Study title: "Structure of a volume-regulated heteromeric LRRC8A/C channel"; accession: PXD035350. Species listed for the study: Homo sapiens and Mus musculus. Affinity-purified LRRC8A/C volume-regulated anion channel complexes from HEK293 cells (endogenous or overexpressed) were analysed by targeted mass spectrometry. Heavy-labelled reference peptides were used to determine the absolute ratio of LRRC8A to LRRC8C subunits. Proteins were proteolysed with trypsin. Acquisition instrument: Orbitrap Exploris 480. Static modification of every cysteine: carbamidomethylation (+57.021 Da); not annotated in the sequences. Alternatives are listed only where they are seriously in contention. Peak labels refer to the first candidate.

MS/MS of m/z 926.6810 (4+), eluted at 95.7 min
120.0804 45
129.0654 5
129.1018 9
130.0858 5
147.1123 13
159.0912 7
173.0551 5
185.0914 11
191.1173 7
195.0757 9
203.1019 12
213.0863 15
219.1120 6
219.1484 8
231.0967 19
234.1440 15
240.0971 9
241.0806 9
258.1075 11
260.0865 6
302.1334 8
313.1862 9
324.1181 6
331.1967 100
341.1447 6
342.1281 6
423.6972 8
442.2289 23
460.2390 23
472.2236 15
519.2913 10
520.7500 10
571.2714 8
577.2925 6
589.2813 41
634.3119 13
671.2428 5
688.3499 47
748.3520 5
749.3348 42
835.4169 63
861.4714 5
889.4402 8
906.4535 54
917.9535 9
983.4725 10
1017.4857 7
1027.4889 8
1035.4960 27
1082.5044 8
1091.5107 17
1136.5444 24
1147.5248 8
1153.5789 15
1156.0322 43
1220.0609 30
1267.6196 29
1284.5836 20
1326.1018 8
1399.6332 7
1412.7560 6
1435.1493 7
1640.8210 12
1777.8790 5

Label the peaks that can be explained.
y1	147.1123
y2	234.1440
y3	331.1967
y4	460.2390
y5	589.2813
y6	688.3499
y7	835.4169
y8	906.4535
y9	1035.4960
y10	1136.5444
b2	173.0551
b3	260.0865
b6	749.3348
b7 2+	423.6972
b8 2+	472.2236
b9 2+	520.7500
b10	1153.5789
b10 2+	577.2925
b11	1267.6196
b11 2+	634.3119
b14	1640.8210
b15	1777.8790
b15 2+	889.4402
b16 2+	917.9535
b17 2+	983.4725
b19 2+	1091.5107
b20 2+	1156.0322
b21 2+	1220.0609
b22 2+	1284.5836
b24 2+	1399.6332
b25 2+	1435.1493
y1-H2O	129.1018
y1-NH3	130.0858
y3-H2O	313.1862
y4-H2O	442.2289
y5-H2O	571.2714
y9-H2O	1017.4857
b19-H2O 2+	1082.5044
b20-NH3 2+	1147.5248
b23-H2O 2+	1326.1018
internal PS	185.0914
internal AF-CO	191.1173
internal ET-CO	203.1019
internal ET-H2O	213.0863
internal AF	219.1120
internal ET	231.0967
internal EQ-H2O	240.0971
internal EQ	258.1075
internal TEA	302.1334
internal PPPLN	519.2913
imm F	120.0804
imm W	159.0912

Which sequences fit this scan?
N[Deamidated]GSFWRPPPLNPYLHGMSEEQETEAFVEEPSK (prob. 98%)

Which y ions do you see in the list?
y1, y2, y3, y4, y5, y6, y7, y8, y9 and y10.

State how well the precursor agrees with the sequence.
Computed m/z 926.6807, giving +0.3 ppm error.